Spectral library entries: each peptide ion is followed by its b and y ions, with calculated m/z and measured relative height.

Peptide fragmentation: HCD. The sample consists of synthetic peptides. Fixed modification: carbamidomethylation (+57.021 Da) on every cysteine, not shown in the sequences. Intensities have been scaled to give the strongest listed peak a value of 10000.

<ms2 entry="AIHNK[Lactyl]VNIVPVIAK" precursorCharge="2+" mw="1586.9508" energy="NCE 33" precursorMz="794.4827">
<mz>147.113 185.128 218.150 322.187 331.234 425.233 430.302 436.230 481.775 527.355 531.309 579.835 626.424 636.346 702.422 735.415 849.458 853.551 952.619 962.542 1061.610 1152.735 1257.731 1266.778</mz>
<height>2886 966 4766 3923 2874 1017 463 2054 2213 10000 800 639 1033 2991 2333 2732 3450 1895 1495 5283 5317 1178 1532 1725</height>
<assignment>"y1+" "b2+" "y2+" "b3+" "y3+" "b7++" "y4+" "b4+" "b8++" "y5+" "b9++" "b10++" "y6+" "b5+" "y12++" "b6+" "b7+" "y8+" "y9+" "b8+" "b9+" "y10+" "b11+" "y11+"</assignment>
</ms2>

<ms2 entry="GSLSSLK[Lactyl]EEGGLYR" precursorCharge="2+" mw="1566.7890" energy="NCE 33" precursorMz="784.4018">
<mz>145.061 175.119 258.145 338.182 345.177 432.209 451.266 508.288 512.259 565.309 568.801 694.352 712.375 823.394 1023.511 1136.595 1223.627 1310.659</mz>
<height>338 3279 1187 1461 1042 306 689 891 655 4109 481 3801 397 8862 10000 4290 6465 4526</height>
<assignment>"b2+" "y1+" "b3+" "y2+" "b4+" "b5+" "y3+" "y4+" "y8++" "y5+" "y9++" "y6+" "y12++" "y7+" "y8+" "y9+" "y10+" "y11+"</assignment>
</ms2>

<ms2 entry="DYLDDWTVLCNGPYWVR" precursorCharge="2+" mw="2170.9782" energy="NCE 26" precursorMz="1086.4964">
<mz>175.119 274.187 279.098 392.182 460.267 507.209 622.235 720.383 775.882 777.404 808.315 891.447 909.362 1008.431 1051.478 1121.515 1164.562 1263.630 1364.678 1550.757</mz>
<height>2400 2700 2600 1500 2500 1300 1801 2500 400 3999 2600 2800 2200 2000 7998 1200 10000 3301 3000 400</height>
<assignment>"y1+" "y2+" "b2+" "b3+" "y3+" "b4+" "b5+" "y5+" "y12++" "y6+" "b6+" "y7+" "b7+" "b8+" "y8+" "b9+" "y9+" "y10+" "y11+" "y12+"</assignment>
</ms2>

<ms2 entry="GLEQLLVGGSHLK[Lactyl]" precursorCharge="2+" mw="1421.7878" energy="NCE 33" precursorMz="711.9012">
<mz>110.071 171.113 300.155 385.214 428.214 498.298 556.309 613.330 670.352 769.420 882.504</mz>
<height>1230 1059 809 1959 790 2576 3213 9917 10000 3975 743</height>
<assignment>"imm H" "b2+" "b3+" "y7++" "b4+" "y9++" "y4+" "y5+" "y6+" "y7+" "y8+"</assignment>
</ms2>

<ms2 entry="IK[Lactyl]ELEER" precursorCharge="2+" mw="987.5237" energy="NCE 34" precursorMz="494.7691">
<mz>175.119 304.162 314.207 433.204 438.227 443.250 546.288 675.331 875.447</mz>
<height>4019 2191 1713 1025 586 875 2798 10000 4475</height>
<assignment>"y1+" "y2+" "b2+" "y3+" "y6++" "b3+" "y4+" "y5+" "y6+"</assignment>
</ms2>

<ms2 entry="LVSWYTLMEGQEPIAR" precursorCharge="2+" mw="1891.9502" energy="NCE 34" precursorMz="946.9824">
<mz>175.119 213.160 300.192 456.293 770.416 899.458 1030.499 1143.583 1244.630</mz>
<height>10000 3940 2524 2664 3147 3740 4224 2791 2705</height>
<assignment>"y1+" "b2+" "b3+" "y4+" "y7+" "y8+" "y9+" "y10+" "y11+"</assignment>
</ms2>

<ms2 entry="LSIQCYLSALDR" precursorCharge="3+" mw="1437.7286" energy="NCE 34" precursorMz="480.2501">
<mz>175.119 201.123 237.637 290.146 314.207 403.230 474.267 561.299 674.383 765.360 965.476</mz>
<height>5977 690 393 1115 346 143 10000 1655 690 350 265</height>
<assignment>"y1+" "b2+" "y4++" "y2+" "b3+" "y3+" "y4+" "y5+" "y6+" "b6+" "b8+"</assignment>
</ms2>

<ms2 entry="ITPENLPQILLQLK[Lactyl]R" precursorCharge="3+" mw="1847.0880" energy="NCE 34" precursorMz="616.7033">
<mz>175.119 215.139 244.663 308.692 365.235 375.235 421.777 441.234 488.319 555.277 590.874 616.378 647.416 668.361 729.462 765.414 817.485 842.546 893.473 955.630 1006.557 1083.688 1119.641 1180.741 1293.825 1407.868 1536.911</mz>
<height>1776 2128 85 135 382 1566 108 41 3228 821 667 8999 52 1454 10000 338 206 5962 1519 2703 694 621 212 5195 242 358 65</height>
<assignment>"y1+" "b2+" "y3++" "y4++" "y5++" "y2+" "y6++" "b4+" "y3+" "b5+" "y9++" "y4+" "y10++" "b6+" "y5+" "b7+" "y13++" "y6+" "b8+" "y7+" "b9+" "y8+" "b10+" "y9+" "y10+" "y11+" "y12+"</assignment>
</ms2>

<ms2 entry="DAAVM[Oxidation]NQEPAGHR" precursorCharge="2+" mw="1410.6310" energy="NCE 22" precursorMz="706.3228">
<mz>258.108 528.238 537.289 577.772 613.291 648.809 666.332 875.356 908.433 1055.469</mz>
<height>3333 3333 10000 6665 6665 3333 3333 3333 3333 6665</height>
<assignment>"b3+" "y9++" "y5+" "y10++" "y11++" "y12++" "y6+" "b8+" "y8+" "y9+"</assignment>
</ms2>

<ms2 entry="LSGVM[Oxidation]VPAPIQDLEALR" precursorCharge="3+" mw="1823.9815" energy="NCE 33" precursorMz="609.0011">
<mz>175.119 201.123 258.145 288.203 357.213 359.240 488.283 504.249 527.798 601.367 603.317 611.843 661.377 700.370 716.394 771.407 844.452 868.460 957.536 981.544 1054.589 1125.626 1222.679</mz>
<height>2556 2485 637 567 507 2805 3308 1098 2137 4744 3481 329 935 355 7163 6509 10000 526 1892 919 2869 676 1127</height>
<assignment>"y1+" "b2+" "b3+" "y2+" "b4+" "y3+" "y4+" "b5+" "y9++" "y5+" "b6+" "y11++" "y12++" "b7+" "y6+" "b8+" "y7+" "b9+" "y8+" "b10+" "y9+" "y10+" "y11+"</assignment>
</ms2>

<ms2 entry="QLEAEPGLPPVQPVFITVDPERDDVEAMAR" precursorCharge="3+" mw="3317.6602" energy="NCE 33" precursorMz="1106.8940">
<mz>175.119 242.150 371.193 442.230 448.234 571.272 644.801 676.345 791.372 838.430 906.399 932.449 1030.510 1062.500 1094.539 1144.073 1192.599 1241.126 1288.595 1297.668 1326.178 1374.705 1474.745 1539.266</mz>
<height>836 1342 1310 748 777 1022 1722 1368 1290 587 212 200 1331 310 355 226 975 10000 4666 503 504 7129 360 336</height>
<assignment>"y1+" "b2+" "b3+" "b4+" "y4+" "b5+" "y11++" "y6+" "y7+" "b8+" "y8+" "y16++" "y18++" "y9+" "y19++" "y20++" "y21++" "y22++" "y11+" "y23++" "y24++" "y25++" "y27++" "y28++"</assignment>
</ms2>

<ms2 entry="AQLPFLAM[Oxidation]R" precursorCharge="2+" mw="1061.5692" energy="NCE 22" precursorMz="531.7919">
<mz>200.103 313.187 375.702 393.191 432.244 506.276 653.344 670.392 750.397 863.481</mz>
<height>6499 3701 2200 300 2500 200 300 100 10000 2500</height>
<assignment>"b2+" "b3+" "y6++" "y3+" "y7++" "y4+" "y5+" "b6+" "y6+" "y7+"</assignment>
</ms2>